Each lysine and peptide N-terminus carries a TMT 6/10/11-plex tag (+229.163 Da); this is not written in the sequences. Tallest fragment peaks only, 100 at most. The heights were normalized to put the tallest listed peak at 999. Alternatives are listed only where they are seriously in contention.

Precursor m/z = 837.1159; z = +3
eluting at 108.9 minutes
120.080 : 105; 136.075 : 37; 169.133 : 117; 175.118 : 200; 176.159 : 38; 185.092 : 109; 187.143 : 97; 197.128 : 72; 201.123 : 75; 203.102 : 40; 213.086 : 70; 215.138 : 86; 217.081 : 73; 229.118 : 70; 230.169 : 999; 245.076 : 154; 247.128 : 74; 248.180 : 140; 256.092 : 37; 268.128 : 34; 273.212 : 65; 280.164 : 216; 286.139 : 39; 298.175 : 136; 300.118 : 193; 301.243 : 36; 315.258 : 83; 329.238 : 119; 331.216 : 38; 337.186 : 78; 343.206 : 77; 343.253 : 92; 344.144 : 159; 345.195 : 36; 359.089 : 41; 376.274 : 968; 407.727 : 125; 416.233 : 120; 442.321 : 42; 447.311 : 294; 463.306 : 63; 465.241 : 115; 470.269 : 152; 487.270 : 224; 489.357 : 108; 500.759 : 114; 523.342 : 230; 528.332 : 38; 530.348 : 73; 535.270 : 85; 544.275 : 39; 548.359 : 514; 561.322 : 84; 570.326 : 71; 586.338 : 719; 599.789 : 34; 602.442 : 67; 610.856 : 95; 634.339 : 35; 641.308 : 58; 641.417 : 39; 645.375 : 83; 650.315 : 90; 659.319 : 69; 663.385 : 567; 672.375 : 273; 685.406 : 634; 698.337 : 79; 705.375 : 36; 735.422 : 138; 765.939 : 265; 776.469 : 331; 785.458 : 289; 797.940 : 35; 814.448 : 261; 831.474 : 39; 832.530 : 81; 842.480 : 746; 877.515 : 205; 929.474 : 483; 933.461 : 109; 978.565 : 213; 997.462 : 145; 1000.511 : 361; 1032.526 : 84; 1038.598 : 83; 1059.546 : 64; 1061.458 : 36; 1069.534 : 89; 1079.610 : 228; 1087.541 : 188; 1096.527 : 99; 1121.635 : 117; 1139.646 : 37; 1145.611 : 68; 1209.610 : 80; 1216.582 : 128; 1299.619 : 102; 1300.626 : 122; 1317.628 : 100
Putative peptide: GEAVVEDASETLTTTLDTAK, firm, 99%
Molecular formula: C101[13C]8H183N23[15N]2O41; Calculated monoisotopic mass: 2508.3212 Da; Precursor error: +1.8 ppm; Bond coverage: 18 of 19; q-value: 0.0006; From protein: Uncharacterized protein (Dmel\CG14837, Q8IQ88); Protein positions: 28-47; Measured neutral mass: 2508.326 Da
Annotation: y1 = 376.274, y2 = 447.311, y3 = 548.359, y4 = 663.385, y5 = 776.469, y6 = 877.515, y7 = 978.565, y8 = 1079.610, b2 = 416.233, b3 = 487.270, b4 = 586.338, b5 = 685.406, b6 = 814.448, b7 = 929.474, b8 = 1000.511, b9 = 1087.541, b10 = 1216.582, b11 = 1317.628, y3-H2O = 530.348, y4-H2O = 645.375, b9-H2O = 1069.534, b11-H2O = 1299.619, a9 = 1059.546, internal TT-H2O = 185.092, internal TL-CO = 187.143, internal TL-H2O = 197.128, internal VE-CO = 201.123, internal TT = 203.102, internal TL = 215.138, internal SE = 217.081, internal VE = 229.118, internal ED = 245.076, internal VED = 344.144, tag ion = 230.169, b11-H2O 13C = 1300.626

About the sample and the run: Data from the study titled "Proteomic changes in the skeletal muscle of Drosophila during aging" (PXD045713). The specimen is from Drosophila melanogaster. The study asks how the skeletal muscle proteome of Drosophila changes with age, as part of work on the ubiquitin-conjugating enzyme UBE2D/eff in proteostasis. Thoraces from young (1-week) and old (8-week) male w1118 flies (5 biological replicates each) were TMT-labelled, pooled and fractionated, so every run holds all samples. Recorded for this sample: run type: fraction series; strain: w1118; material: thorax (skeletal muscle), male; mixed conditions: age 1 week and 8 weeks; fraction: 4. Digestion was done with trypsin. MS/MS on Orbitrap Fusion, fragmentation by HCD.